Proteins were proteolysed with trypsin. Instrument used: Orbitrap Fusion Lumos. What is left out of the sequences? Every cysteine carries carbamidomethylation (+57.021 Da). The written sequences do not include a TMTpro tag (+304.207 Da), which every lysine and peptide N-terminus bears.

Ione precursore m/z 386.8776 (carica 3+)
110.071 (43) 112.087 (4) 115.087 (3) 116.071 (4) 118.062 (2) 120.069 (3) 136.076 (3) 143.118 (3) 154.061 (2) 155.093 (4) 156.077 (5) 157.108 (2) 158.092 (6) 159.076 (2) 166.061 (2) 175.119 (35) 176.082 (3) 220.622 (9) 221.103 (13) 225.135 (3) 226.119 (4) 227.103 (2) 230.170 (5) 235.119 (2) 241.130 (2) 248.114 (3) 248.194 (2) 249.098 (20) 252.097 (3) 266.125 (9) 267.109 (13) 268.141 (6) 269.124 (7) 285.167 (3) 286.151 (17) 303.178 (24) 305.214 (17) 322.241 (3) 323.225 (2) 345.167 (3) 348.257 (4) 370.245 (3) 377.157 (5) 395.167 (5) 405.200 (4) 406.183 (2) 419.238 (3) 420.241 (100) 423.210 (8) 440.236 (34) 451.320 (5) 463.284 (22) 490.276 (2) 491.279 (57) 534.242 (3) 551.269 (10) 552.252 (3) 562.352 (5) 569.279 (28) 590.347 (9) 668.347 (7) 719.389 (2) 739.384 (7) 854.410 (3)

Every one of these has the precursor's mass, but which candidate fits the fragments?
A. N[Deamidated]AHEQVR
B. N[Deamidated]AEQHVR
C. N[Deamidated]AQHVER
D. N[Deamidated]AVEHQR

Choose D, N[Deamidated]AVEHQR.

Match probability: 99%
Identified fragments:
- 110.071: imm. H
- 112.087: imm. R-NH3
- 157.108: y1-H2O
- 158.092: y1-NH3
- 175.119: y1
- 220.622: y3++
- 249.098: internal EH-H2O
- 266.125: internal HQ
- 267.109: internal EH
- 285.167: y2-H2O
- 286.151: y2-NH3
- 303.178: y2
- 305.214: cleaved tag
- 377.157: internal EHQ-H2O
- 395.167: internal EHQ
- 420.241: b1
- 423.210: y3-NH3
- 440.236: y3
- 463.284: a2
- 491.279: b2
- 551.269: y4-H2O
- 552.252: y4-NH3
- 562.352: a3
- 569.279: y4
- 590.347: b3
- 668.347: y5
- 719.389: b4
- 739.384: y6